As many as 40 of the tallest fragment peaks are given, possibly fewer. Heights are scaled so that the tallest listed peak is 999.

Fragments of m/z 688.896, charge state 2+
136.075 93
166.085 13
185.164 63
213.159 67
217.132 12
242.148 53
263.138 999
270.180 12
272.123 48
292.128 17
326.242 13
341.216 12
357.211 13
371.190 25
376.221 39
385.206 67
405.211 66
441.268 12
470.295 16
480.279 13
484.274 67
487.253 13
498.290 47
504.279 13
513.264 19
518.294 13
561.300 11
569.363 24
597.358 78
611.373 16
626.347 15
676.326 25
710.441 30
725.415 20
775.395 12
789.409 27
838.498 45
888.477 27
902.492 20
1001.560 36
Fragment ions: 166.085 = y1 +F, 263.138 = y2 +P, 376.221 = y3 +L, 213.159 = b2 +VL, 326.242 = b3 +I, 441.268 = b4 +D, 498.290 = b5 +G, 597.358 = b6 +V, 710.441 = b7 +L, 838.498 = b8 +Q, 1001.560 = b9 +Y, 480.279 = b5-H2O, 185.164 = a2, 470.295 = a5, 569.363 = a6, 242.148 = internal-LQ, 270.180 = internal-GVL, 272.123 = internal-DGV, 292.128 = internal-QY, 341.216 = internal-VLQ, 385.206 = internal-IDGV, 405.211 = internal-LQY, 504.279 = internal-VLQY, 518.294 = internal-LQYL, 136.075 = imm(Y)
Possible identities:
1) VLIDGVLQYLPF, probability 99%
PTMs: none; Explained intensity: 85%; Bond coverage: 10 of 11; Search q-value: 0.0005; Precursor neutral mass: 1375.777 Da; Specificity: one end was not made by the enzyme

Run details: Fecal and culture pellets lysed in SDS/DTT with sonication, TCA/acetone precipitation, urea resolubilisation, iodoacetamide alkylation, FASP trypsin digestion, desalting; spike-in mixes analysed by nanoLC-MS/MS (XSelect CSH C18) on Orbitrap Fusion in DDA mode. Conditions of this sample: organism: mouse gut microbiome with Escherichia coli spike-in; material: feces peptides spiked with E. coli peptides; treatment: 13C-labeled E. coli peptide spike-in; dose: 50 atom% 13C. Digestion protease: trypsin. Instrument: Orbitrap Fusion; fragmentation: HCD.